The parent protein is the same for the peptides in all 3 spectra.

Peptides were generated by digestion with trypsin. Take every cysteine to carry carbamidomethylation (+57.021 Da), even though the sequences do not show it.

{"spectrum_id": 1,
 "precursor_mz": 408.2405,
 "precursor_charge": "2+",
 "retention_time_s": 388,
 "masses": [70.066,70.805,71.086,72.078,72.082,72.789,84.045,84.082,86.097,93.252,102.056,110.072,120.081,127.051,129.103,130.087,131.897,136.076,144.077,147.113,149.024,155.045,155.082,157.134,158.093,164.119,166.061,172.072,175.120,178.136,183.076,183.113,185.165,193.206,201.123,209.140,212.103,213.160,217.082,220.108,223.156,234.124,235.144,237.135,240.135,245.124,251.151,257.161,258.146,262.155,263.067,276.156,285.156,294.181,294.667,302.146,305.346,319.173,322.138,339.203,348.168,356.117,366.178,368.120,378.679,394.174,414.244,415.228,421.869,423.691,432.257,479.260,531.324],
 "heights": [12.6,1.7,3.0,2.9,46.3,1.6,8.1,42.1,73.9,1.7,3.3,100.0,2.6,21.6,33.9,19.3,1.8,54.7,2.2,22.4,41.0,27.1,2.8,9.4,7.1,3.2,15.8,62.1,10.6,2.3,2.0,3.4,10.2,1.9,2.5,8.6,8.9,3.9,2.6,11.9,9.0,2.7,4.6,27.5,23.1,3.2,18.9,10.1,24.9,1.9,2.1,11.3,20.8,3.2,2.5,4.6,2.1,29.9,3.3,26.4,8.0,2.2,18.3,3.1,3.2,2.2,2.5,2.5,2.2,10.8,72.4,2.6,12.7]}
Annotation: 175.120 y1 +R; 262.155 y2 +S; 319.173 y3 +G; 432.257 y4 +I; 531.324 y5 +V; 172.072 b2 +GN; 285.156 b3 +L; 158.093 y1-NH3; 245.124 y2-NH3; 302.146 y3-NH3; 414.244 y4-H2O; 415.228 y4-NH3; 155.045 b2-NH3; 144.077 a2; 257.161 a3; 240.135 internal-IGS-H2O; 258.146 internal-IGS; 72.082 immonium V; 86.097 immonium L/I
Rank 1: GNLVIGSR
Match confidence: 0.99

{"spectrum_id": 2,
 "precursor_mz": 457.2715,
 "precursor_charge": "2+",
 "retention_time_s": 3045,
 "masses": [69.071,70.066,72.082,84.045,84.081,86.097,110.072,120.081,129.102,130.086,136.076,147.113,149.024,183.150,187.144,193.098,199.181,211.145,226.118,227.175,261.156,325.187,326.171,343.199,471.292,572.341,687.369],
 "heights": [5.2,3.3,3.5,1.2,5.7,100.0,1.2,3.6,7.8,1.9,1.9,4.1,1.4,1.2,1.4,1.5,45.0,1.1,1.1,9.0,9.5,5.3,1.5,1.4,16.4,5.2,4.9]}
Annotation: 147.113 y1 +K; 261.156 y2 +N; 471.292 y4 +PL; 572.341 y5 +T; 687.369 y6 +D; 227.175 b2 +IL; 129.102 y1-H2O; 130.086 y1-NH3; 199.181 a2; 183.150 internal-PL-CO; 211.145 internal-PL; 325.187 internal-PLN; 70.066 immonium P; 84.081 immonium K-NH3; 86.097 immonium L/I
Rank 1: ILDTPLNK
Match confidence: 0.99

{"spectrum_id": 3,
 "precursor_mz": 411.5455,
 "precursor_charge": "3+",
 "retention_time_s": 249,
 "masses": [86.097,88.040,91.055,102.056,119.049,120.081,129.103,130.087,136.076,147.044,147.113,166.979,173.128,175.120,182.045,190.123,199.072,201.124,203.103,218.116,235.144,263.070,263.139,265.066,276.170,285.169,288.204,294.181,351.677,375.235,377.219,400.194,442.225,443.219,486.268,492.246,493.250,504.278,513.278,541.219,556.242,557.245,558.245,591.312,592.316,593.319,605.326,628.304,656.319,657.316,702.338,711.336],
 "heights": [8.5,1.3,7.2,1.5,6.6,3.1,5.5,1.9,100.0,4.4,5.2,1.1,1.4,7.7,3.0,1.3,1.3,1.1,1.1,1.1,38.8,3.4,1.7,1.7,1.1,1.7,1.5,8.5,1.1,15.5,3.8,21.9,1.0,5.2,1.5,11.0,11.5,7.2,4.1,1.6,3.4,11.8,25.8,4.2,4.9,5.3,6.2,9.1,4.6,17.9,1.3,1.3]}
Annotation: 175.120 y1 +R; 288.204 y2 +L; 375.235 y3 +S; 504.278 y4 +E; 605.326 y5 +T; 285.169 b2 +RQ; 400.194 b3 +D; 513.278 b4 +L; 628.304 b5 +D; 486.268 y4-H2O; 702.338 y6-H2O; 351.677 y6-H2O^2; 711.336 b6-H2O; 86.097 immonium L/I; 88.040 immonium D; 102.056 immonium E
Rank 1: RQDLDTESLR
Match confidence: 0.99

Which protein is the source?
Porphobilinogen deaminase (hemC, P56140, Helicobacter pylori).

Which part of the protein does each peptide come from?
GNLVIGSR (2-9), ILDTPLNK (45-52), RQDLDTESLR (137-146).

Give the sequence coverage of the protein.
They account for 26 of the protein's 306 residues (8%).